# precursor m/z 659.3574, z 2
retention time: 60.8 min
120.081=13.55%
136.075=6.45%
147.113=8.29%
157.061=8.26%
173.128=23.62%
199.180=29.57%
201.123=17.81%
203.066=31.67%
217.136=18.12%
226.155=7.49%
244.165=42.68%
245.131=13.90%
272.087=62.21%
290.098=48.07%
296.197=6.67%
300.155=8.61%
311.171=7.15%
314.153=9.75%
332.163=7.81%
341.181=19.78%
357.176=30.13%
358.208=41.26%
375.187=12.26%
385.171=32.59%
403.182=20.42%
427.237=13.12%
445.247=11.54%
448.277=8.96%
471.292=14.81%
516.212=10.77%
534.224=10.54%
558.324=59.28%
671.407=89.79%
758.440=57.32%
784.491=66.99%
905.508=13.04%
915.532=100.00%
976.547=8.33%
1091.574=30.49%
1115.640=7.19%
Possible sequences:
- SDSIMILSINPK	0.99
Elemental formula: C57H100N14O19S
Calculated monoisotopic mass: 1316.7010 Da
Precursor mass error: -0.6 ppm
Intensity explained: 77%
Bonds covered: 10 of 11
Observed mass: 1316.700 Da
Residues whose order the peaks leave open: S1-D2
Interpreted peaks: y1 = 147.113 | y2 = 244.165 | y3 = 358.208 | y4 = 471.292 | y5 = 558.324 | y6 = 671.407 | y7 = 784.491 | y8 = 915.532 | y10 = 1115.640 | b2 = 203.066 | b3 = 290.098 | b4 = 403.182 | b5 = 534.224 | y2-H2O = 226.155 | y3-NH3 = 341.181 | b3-H2O = 272.087 | b4-H2O = 385.171 | b5-H2O = 516.212 | a4 = 375.187 | internal-SI-CO = 173.128 | internal-SI = 201.123 | internal-IM-CO = 217.136 | internal-IM = 245.131 | internal-SIM-H2O = 314.153 | internal-SIM = 332.163 | internal-SIMI = 445.247

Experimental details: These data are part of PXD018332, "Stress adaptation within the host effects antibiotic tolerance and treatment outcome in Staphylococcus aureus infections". The sample is from Staphylococcus aureus. Insoluble protein fraction digested with trypsin by microwave-assisted digestion (60°C, 30 min), dried, dissolved in 0.1% formic acid; nanoAcquity UPLC coupled to Q Exactive, HCD fragmentation. Sample conditions: extract: insoluble protein fraction, trypsin digest. Cleavage enzyme: trypsin. What were the spectra measured on? Q Exactive.